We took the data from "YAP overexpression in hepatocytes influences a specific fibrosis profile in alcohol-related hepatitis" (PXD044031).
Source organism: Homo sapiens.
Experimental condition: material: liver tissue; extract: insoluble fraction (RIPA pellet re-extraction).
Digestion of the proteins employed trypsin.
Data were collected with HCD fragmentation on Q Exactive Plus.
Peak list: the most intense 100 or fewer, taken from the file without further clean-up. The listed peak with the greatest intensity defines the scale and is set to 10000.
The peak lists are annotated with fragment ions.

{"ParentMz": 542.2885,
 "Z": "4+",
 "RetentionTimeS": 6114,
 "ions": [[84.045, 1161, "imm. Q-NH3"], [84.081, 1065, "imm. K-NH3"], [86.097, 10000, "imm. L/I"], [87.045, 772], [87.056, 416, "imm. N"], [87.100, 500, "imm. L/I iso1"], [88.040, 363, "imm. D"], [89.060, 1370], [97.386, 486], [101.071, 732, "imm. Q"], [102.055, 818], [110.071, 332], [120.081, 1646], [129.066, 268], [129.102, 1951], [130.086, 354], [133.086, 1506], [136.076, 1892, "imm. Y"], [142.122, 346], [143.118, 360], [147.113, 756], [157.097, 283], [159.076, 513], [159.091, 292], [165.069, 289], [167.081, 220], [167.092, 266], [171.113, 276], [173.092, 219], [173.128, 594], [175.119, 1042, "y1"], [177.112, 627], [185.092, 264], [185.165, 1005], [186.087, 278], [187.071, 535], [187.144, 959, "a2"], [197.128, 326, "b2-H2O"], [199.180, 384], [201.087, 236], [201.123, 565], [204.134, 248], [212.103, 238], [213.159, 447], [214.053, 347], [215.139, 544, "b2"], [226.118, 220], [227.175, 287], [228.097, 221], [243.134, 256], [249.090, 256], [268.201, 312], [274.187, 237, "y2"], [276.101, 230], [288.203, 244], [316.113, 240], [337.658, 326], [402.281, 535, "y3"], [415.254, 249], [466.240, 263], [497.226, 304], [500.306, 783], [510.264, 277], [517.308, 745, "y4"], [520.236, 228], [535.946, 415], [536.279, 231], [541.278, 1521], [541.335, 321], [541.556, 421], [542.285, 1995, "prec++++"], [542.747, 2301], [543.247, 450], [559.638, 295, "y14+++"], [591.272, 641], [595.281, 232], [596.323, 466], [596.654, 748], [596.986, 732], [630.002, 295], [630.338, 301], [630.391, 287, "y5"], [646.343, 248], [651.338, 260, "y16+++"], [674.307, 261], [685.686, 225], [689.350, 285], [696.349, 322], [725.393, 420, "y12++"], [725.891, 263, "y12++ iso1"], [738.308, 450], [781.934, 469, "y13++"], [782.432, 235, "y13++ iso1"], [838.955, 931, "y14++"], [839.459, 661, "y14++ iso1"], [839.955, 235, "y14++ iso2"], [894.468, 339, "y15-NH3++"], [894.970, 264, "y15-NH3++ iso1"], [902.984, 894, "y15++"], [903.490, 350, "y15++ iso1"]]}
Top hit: LTM(ox)QNLNDRLASYLDKVR
Confidence: 0.70
Next best: ITM(ox)QNLNDRLASYLDKVR (0.30)
The sequence fits with Ile and with Leu.